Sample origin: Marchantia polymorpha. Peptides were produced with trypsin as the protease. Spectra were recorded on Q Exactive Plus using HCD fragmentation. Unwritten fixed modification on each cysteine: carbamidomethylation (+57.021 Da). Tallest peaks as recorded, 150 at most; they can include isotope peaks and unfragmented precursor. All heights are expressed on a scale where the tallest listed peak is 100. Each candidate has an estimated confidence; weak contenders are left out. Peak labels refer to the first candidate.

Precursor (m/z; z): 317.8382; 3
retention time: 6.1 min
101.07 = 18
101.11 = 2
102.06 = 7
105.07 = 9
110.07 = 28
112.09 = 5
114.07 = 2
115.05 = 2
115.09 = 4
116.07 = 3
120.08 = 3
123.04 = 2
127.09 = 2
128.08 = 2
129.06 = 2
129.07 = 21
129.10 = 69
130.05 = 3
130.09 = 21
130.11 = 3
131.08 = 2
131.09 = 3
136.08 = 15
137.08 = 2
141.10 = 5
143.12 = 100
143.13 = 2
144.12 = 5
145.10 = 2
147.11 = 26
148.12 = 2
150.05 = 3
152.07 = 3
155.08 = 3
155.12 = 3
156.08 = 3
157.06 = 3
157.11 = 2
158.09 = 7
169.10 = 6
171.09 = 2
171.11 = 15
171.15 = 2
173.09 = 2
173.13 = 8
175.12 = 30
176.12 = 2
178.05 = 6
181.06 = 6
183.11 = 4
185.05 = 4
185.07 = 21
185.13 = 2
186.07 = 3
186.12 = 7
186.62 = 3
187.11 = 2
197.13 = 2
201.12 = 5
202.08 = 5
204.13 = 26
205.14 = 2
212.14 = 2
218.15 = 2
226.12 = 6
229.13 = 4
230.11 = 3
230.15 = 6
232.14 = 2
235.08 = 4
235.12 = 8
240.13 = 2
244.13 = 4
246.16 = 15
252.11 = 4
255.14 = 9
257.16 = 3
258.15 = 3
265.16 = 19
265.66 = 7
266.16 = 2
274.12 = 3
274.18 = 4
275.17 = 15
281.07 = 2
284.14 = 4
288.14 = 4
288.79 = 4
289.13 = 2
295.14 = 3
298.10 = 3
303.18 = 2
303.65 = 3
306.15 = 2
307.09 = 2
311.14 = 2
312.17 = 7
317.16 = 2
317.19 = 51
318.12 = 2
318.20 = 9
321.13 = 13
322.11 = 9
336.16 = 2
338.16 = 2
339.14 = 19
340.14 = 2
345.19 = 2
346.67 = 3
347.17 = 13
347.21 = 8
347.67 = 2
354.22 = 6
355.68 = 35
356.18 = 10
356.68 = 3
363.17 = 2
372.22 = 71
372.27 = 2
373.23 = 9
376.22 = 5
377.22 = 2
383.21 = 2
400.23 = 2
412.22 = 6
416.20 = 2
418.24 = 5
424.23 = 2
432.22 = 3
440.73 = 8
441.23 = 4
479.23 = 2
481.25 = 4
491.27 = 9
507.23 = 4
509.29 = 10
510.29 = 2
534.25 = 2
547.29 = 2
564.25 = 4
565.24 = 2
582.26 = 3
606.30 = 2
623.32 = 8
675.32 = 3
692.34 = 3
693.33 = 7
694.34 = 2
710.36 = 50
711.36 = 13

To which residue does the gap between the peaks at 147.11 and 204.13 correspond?
A residue mass of 57.02, that of glycine (G), matches the observed gap of 57.02.

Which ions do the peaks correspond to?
[(143.12, "int GI-CO"), (372.22, "y4"), (129.10, "y1-H2O"), (710.36, "y7"), (355.68, "y7^2"), (110.07, "Imm-H"), (147.11, "y1"), (204.13, "y2"), (130.09, "y1-NH3"), (129.07, "b2"), (339.14, "int SNH"), (101.07, "a2"), (275.17, "y3"), (171.11, "int GI"), (321.13, "int SNH-H2O"), (711.36, "y7 isotope"), (347.17, "y7-NH3^2"), (356.18, "y7^2 isotope"), (373.23, "y4 isotope"), (255.14, "y5^2"), (440.73, "y9^2"), (173.13, "int IS-CO"), (235.12, "int HP"), (623.32, "y6"), (186.12, "y2-H2O"), (312.17, "y6^2"), (693.33, "y7-NH3"), (226.12, "int PAG"), (354.22, "y4-H2O"), (412.22, "y8^2"), (169.10, "int PA"), (202.08, "int SN"), (144.12, "int GI-CO isotope"), (201.12, "int IS"), (141.10, "int PA-CO"), (441.23, "y9^2 isotope"), (183.11, "int IS-H2O"), (252.11, "int NH"), (258.15, "y3-NH3"), (346.67, "y7-H2O^2"), (303.65, "y6-NH3^2"), (186.62, "y4^2"), (257.16, "y3-H2O"), (130.11, "y1-H2O isotope"), (432.22, "y9-NH3^2"), (131.09, "y1-NH3 isotope"), (356.68, "y7^2 2nd isotope"), (363.17, "int HPAG"), (347.67, "y7-NH3^2 isotope"), (306.15, "int HPA"), (606.30, "y6-NH3"), (187.11, "y2-NH3"), (340.14, "int SNH isotope"), (148.12, "y1 isotope"), (205.14, "y2 isotope"), (694.34, "y7-NH3 isotope"), (101.11, "Imm-K")]

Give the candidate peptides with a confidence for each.
AGISNHPAGK (99%)

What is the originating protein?
Glabrous enhancer-binding protein-like DBD domain-containing protein (AXG93_509s1490, A0A176WC51), residues 147 to 156; the same sequence is also encoded elsewhere (other genes: 1).

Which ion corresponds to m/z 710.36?
The signal at m/z 710.36 corresponds to y7, namely the last 7 residues (SNHPAGK), charge 1+.

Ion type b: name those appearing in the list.
b2.